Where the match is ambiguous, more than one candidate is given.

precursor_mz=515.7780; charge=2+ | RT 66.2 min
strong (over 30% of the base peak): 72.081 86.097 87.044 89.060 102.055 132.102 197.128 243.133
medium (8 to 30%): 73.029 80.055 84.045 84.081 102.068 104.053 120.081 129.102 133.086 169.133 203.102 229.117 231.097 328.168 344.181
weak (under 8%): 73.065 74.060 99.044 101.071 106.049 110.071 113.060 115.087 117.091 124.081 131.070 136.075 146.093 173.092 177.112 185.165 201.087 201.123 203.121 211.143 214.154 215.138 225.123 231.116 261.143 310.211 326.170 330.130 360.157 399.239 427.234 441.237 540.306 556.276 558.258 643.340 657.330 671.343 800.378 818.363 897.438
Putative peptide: TELPVMVEL (99%)
Share of listed intensity explained: 61%
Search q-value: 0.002
Residues the ladder does not order: T1-E2
Explained peaks:
132.10  y1
261.14  y2
231.10  b2
344.18  b3
441.24  b4
540.31  b5
671.34  b6
243.13  y2-H2O
326.17  b3-H2O
74.06  a1
203.10  a2
169.13  int(PV-CO)
197.13  int(PV)
201.12  int(VE-CO)
203.12  int(VM-CO)
211.14  int(LP)
229.12  int(VE)
231.12  int(VM)
310.21  int(LPV)
328.17  int(PVM)
360.16  int(MVE)
427.23  int(PVMV)
556.28  int(PVMVE)
72.08  V immonium
84.05  E-H2O immonium
86.10  L/I immonium
102.06  E immonium
104.05  M immonium

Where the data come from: Organism(s): Homo sapiens. Experimental condition: material: kidney tumour tissue; clinical group: renal cell carcinoma; extract: HLA class I immunopeptides (W6/32 immunoprecipitation); fraction: 8. Take into account that no protease digestion was applied to these peptides. The data come from Q Exactive HF.